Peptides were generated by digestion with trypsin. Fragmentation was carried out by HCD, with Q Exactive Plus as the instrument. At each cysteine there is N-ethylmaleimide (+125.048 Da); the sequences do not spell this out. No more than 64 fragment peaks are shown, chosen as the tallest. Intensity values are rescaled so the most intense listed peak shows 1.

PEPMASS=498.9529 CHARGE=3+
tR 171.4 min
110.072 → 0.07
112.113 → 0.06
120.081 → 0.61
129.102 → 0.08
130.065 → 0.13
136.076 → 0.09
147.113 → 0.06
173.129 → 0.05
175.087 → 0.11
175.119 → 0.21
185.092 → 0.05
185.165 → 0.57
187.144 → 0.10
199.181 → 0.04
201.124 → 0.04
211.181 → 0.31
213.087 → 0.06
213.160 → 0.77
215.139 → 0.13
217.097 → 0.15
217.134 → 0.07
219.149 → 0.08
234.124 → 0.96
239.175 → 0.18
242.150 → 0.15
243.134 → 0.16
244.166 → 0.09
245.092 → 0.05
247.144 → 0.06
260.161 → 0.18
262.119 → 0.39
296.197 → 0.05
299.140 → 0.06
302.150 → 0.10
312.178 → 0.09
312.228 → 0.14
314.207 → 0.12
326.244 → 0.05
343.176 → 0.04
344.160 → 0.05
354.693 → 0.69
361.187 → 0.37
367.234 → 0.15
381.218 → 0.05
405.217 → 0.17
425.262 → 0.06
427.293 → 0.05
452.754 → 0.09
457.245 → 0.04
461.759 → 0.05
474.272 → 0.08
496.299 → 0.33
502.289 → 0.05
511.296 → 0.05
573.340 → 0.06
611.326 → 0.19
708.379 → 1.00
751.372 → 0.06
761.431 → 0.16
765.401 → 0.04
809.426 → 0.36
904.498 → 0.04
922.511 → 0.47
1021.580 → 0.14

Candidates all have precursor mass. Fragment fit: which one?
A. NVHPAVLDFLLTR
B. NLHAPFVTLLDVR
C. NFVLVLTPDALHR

The peptide is NFVLVLTPDALHR (C). How many b and y ions match? 1 for A, 3 for B and 17 for C.

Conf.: 99%
Ion assignments:
y6: 708.379
a2: 234.124
int. VL: 213.160
y6^2: 354.693
immonium F: 120.081
int. VL-28: 185.165
y8: 922.511
b2: 262.119
b3: 361.187
y7: 809.426
y4: 496.299
y1: 175.119
y5: 611.326
y7^2: 405.217
y9: 1021.580
int. VLV: 312.228
int. LT: 215.139
int. VLT: 314.207
int. LT-28: 187.144
y8-18^2: 452.754
y2: 312.178
b4: 474.272
int. FV-28: 219.149
immonium H: 110.072
int. PD: 213.087
y3: 425.262
b5: 573.340
int. FV: 247.144
y8^2: 461.759
int. LVL: 326.244
b3-17: 344.160
int. LVLT: 427.293
y9^2: 511.296
y9-18^2: 502.289
int. PD-28: 185.092
b2-17: 245.092
int. VLT-18: 296.197
b3-18: 343.176
b4-17: 457.245
y8-18: 904.498